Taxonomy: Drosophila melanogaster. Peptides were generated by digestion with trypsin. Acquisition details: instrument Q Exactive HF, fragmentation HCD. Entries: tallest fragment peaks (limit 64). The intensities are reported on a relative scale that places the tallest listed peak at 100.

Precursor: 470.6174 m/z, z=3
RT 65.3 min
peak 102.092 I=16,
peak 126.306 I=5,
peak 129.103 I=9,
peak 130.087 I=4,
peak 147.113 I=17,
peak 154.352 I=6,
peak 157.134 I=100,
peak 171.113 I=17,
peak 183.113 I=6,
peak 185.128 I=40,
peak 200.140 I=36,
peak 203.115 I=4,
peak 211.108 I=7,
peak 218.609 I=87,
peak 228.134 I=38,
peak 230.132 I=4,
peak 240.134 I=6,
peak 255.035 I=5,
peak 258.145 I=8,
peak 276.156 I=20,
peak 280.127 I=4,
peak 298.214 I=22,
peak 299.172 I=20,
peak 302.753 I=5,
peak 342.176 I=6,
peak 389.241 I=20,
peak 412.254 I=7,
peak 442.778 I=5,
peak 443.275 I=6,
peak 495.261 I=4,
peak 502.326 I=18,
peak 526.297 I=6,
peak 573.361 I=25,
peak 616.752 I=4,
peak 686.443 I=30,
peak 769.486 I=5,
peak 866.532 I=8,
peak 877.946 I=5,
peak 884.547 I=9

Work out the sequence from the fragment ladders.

The precursor ion at m/z 470.6174 carries charge 3+, so its neutral mass is 1408.830 Da.

Reading the y ions from the C-terminus, with water plus a proton (19.018) as the start:
y1 147.113: +128.095 = K
y2 276.156: +129.043 = E
y3 389.241: +113.085 = L/I
y4 502.326: +113.085 = L/I
y5 573.361: +71.035 = A
y6 686.443: +113.082 = L/I
y8 884.547: +198.104 = tentatively P + T, order unknown
From: last y ion; to: whole peptide (MH+); difference: 525.29 = a gap (residues unknown)

Start at 1.007 (a proton) and follow the b series from the N-terminus:
b2 185.128: +184.121 = tentatively A + L/I, order unknown
b3 299.172: +114.044 = N
b4 412.254: +113.082 = L/I
b5 526.297: +114.043 = N

The steps fix {184.121}NLN{198.104}LALLEK, where a mass stands for residues that they leave open. L stands for leucine or isoleucine, which have the same mass.

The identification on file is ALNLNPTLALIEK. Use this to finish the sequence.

184.121 Da is AL, whose residues add up to 184.121.
198.104 Da is PT, whose residues add up to 198.100.
The peptide's calculated mass is 1408.829 Da.

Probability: 99%
Assignments: 147.113 y1 +K, 276.156 y2 +E, 389.241 y3 +I, 502.326 y4 +L, 573.361 y5 +A, 686.443 y6 +L, 884.547 y8 +PT, 442.778 y8^2, 185.128 b2 +AL, 299.172 b3 +N, 412.254 b4 +L, 526.297 b5 +N, 129.103 y1-H2O, 130.087 y1-NH3, 258.145 y2-H2O, 769.486 y7-H2O, 866.532 y8-H2O, 157.134 a2, 200.140 LN-CO internal, 228.134 LN internal, 298.214 LAL internal, 342.176 NLN internal, 443.275 y8^2+i